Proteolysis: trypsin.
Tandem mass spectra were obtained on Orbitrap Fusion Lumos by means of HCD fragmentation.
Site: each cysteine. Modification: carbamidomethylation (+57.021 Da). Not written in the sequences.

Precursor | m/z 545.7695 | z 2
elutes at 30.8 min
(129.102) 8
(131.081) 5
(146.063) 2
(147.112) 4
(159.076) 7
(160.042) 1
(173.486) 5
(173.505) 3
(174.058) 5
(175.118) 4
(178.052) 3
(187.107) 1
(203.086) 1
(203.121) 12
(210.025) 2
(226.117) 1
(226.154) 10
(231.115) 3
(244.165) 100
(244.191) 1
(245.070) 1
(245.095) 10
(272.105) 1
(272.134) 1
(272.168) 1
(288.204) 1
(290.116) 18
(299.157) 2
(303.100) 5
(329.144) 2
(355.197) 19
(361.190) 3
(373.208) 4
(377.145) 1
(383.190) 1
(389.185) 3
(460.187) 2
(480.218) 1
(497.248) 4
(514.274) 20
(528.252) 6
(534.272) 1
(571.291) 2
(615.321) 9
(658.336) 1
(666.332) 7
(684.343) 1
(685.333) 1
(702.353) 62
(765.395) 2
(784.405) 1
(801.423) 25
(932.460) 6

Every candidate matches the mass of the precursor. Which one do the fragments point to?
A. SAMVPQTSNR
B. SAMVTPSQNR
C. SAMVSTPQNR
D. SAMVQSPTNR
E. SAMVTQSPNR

Answer: C
Per candidate, the matched b and y ions number 7 for A, 7 for B, 9 for C, 7 for D and 7 for E.

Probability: 99%
Annotated peaks: 175.118 -> y1, 514.274 -> y4, 615.321 -> y5, 702.353 -> y6, 801.423 -> y7, 932.460 -> y8, 159.076 -> b2, 290.116 -> b3, 389.185 -> b4, 272.134 -> y2-NH3, 497.248 -> y4-NH3, 299.157 -> y5-H2O++, 684.343 -> y6-H2O, 685.333 -> y6-NH3, 272.105 -> b3-H2O, 131.081 -> a2, 361.190 -> a4, 187.107 -> internal VS, 203.086 -> internal AM, 203.121 -> internal MV-CO, 226.117 -> internal PQ, 231.115 -> internal MV